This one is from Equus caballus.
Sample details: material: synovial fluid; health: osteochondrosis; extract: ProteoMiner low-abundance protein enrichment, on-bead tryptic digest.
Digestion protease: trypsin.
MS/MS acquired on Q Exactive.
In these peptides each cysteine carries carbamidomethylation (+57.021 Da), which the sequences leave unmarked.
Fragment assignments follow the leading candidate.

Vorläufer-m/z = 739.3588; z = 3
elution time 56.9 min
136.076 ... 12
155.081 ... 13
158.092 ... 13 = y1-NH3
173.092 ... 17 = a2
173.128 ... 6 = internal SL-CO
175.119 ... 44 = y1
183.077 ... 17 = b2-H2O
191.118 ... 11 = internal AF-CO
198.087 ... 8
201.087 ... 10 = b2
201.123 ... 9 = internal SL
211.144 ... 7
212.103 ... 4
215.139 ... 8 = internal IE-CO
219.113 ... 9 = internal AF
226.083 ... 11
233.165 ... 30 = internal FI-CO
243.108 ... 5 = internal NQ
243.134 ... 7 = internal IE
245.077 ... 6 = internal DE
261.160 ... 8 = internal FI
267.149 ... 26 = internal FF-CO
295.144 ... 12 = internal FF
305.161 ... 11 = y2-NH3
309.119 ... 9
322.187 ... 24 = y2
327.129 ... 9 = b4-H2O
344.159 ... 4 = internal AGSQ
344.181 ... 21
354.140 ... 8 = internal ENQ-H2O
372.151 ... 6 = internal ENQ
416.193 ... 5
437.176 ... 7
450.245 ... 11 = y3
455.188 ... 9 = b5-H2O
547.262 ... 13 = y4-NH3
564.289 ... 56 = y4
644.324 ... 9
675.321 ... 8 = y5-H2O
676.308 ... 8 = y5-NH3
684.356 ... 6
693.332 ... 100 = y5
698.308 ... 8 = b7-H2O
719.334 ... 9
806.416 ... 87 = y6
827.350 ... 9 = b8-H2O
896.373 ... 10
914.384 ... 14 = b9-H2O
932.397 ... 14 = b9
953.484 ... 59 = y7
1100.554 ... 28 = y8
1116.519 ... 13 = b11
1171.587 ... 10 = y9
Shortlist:
1. EAGSQKDESLAFFIENQFR - very high
Molecular formula: C98H146N26O33
Matched intensity: 85%
Cleavages seen: 11 of 18
Taxon: Equus caballus